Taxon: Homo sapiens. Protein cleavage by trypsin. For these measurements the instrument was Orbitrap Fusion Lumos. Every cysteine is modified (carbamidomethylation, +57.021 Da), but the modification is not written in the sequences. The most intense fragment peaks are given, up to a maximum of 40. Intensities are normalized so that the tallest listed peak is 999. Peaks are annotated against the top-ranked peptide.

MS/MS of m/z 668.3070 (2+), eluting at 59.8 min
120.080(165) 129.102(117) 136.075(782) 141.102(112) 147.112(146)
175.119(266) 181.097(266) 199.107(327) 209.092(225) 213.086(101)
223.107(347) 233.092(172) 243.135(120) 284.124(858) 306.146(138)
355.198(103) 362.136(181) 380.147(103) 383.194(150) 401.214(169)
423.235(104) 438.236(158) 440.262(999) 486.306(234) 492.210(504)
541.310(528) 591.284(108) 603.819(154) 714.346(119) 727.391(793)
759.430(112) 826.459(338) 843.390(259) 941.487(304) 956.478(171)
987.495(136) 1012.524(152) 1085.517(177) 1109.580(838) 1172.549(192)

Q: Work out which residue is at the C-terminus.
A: Residue: lysine (K).

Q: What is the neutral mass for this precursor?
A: 1334.599 Da, from (m/z − 1.00728) × 2.

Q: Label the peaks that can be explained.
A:
* 120.080 = imm F
* 129.102 = y1-H2O
* 136.075 = imm Y
* 147.112 = y1
* 223.107 = a2
* 233.092 = b2-H2O
* 362.136 = b3-H2O
* 380.147 = b3
* 438.236 = y3
* 714.346 = y5
* 843.390 = y6
* 956.478 = y7
* 1085.517 = y8
* 1172.549 = y9

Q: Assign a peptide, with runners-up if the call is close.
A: YSEIEEFYQK (confident)
Probably mixed in: EPPADVWTPPAR/2 at m/z 668.34, with y1 175.119, y4 440.262, y5 541.310, y6 727.391, y7 826.459, y8 941.487, y9 1012.524, y10 1109.580